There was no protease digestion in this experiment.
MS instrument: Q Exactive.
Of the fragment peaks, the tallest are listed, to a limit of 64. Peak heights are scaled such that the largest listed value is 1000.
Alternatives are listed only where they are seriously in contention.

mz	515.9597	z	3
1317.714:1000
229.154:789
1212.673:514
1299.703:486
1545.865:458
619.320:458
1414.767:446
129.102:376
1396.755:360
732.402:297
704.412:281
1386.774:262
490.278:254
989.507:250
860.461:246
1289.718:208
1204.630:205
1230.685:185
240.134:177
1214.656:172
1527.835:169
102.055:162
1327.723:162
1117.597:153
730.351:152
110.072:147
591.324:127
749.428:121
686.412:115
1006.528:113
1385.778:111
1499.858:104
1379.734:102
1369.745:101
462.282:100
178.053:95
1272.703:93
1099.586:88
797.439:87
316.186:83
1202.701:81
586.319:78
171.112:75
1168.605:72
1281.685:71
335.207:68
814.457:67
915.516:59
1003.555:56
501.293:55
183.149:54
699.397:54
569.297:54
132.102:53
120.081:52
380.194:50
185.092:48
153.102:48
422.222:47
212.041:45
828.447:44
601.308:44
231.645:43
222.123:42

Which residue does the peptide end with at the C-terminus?
L/I = leucine or isoleucine.

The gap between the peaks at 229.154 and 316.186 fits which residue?
The interval measures 87.032 and matches serine (S), residue mass 87.032.

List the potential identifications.
(pyro)-QKLHELQEKLSPL
P(correct): 0.99

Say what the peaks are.
102.055: Imm-E, 110.072: Imm-H, 132.102: y1, 185.092: int SP, 222.123: b2-H2O, 229.154: y2, 240.134: b2, 316.186: y3, 335.207: b3-H2O, 380.194: int LHE, 422.222: b7-NH3 2+, 462.282: a4, 490.278: b4, 591.324: a5, 601.308: b5-H2O, 619.320: b5, 686.412: y6, 704.412: a6, 732.402: b6, 797.439: y7-NH3, 860.461: b7, 989.507: b8, 1099.586: b9-H2O, 1117.597: b9, 1212.673: b10-H2O, 1230.685: b10, 1289.718: y11-NH3, 1299.703: b11-H2O, 1317.714: b11, 1386.774: a12, 1396.755: b12-H2O, 1414.767: b12, 1545.865: precursor